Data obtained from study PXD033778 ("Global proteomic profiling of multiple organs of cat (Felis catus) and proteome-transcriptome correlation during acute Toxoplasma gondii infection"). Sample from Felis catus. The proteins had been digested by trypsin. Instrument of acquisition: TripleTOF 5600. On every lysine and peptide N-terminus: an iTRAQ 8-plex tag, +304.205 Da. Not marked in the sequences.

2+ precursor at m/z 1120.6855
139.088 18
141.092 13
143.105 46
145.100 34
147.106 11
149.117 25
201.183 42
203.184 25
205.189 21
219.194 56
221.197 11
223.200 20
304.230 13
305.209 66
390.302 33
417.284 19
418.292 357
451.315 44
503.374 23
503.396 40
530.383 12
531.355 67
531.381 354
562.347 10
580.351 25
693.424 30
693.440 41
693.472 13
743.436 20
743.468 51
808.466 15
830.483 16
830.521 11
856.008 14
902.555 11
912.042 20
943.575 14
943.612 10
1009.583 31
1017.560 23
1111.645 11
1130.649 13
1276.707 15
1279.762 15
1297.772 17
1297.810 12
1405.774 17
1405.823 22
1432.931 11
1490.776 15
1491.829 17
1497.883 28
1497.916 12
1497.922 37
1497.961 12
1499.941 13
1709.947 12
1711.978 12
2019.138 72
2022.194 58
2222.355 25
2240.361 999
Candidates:
1. LIPDSIGKDIEK: secure
Calculated monoisotopic mass: 2239.3556 Da; Mass error: +0.4 ppm; Intensity explained: 67%; Bonds covered: 9 of 11; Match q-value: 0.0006; Measured neutral mass: 2239.356 Da
Fragment matches:
p: 2240.361
b1: 418.292
b2: 531.381
intact tag: 305.209
b4: 743.468
y1: 451.315
y3: 693.440
a2: 503.396
a1: 390.302
y2: 580.351
y11^2: 912.042
b5: 830.483
y6-H2O: 1279.762
y4: 808.466
b6: 943.575
y8: 1497.916
y6: 1297.810
y2-H2O: 562.347